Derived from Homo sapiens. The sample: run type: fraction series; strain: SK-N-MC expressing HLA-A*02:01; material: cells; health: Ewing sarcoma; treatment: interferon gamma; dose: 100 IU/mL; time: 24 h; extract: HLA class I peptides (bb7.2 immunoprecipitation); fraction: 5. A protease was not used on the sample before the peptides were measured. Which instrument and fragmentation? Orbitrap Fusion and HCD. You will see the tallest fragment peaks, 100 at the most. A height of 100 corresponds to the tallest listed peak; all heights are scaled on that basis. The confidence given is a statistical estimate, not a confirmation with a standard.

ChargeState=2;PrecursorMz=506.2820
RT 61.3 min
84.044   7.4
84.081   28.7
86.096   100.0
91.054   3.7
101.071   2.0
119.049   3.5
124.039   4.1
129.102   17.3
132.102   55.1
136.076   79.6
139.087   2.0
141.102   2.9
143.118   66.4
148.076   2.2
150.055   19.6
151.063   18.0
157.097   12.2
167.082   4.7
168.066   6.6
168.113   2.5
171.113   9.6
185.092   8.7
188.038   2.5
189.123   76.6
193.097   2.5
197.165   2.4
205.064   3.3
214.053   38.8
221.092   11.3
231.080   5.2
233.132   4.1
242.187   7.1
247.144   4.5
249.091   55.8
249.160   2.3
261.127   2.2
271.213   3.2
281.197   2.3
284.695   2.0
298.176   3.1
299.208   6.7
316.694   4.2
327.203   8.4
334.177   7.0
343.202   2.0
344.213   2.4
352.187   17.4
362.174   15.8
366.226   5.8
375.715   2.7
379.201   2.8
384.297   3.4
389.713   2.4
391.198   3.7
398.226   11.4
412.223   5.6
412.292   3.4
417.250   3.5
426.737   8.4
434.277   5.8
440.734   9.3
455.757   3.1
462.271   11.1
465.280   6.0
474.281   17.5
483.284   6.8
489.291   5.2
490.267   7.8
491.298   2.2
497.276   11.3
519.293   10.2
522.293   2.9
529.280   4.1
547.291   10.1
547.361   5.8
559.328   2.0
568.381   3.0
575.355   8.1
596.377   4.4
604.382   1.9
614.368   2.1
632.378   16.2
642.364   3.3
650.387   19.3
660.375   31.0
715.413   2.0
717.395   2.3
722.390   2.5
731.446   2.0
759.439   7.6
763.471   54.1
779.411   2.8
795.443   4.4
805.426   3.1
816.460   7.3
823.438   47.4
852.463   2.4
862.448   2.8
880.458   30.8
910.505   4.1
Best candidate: TM[Oxidation]IKGLYGI (99%)
PTMs: oxidation on M2; Backbone bonds with an ion: 8 of 8; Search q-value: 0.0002; Protein: L-lactate dehydrogenase A chain (LDHA, P00338); Order taken from the database: none
Peak annotations:
immonium K-NH3	84.081
immonium L/I	86.096
y1+	132.102
immonium Y	136.076
y2-H2O+	171.113
b2-CH4SO+	185.092
y2+	189.123
a2+	221.092
b2-H2O+	231.080
internal M[Oxidation]I-CO	233.132
internal IK	242.187
b2+	249.091
internal M[Oxidation]I	261.127
b3-CH4SO+	298.176
internal IKG	299.208
a3+	334.177
y3+	352.187
b3+	362.174
internal GLYG	391.198
b7++	412.223
internal IKGL	412.292
b8++	440.734
y8++	455.757
a4+	462.271
parent-CH4SO++	474.281
b4+	490.267
parent-H2O++	497.276
a5+	519.293
y5+	522.293
b5-H2O+	529.280
b5+	547.291
b6-CH4SO+	596.377
a6+	632.378
b6-H2O+	642.364
y6+	650.387
b6+	660.375
b7-CH4SO+	759.439
y7+	763.471
a7+	795.443
b7-H2O+	805.426
b8-CH4SO+	816.460
b7+	823.438
a8+	852.463
b8-H2O+	862.448
b8+	880.458
y8+	910.505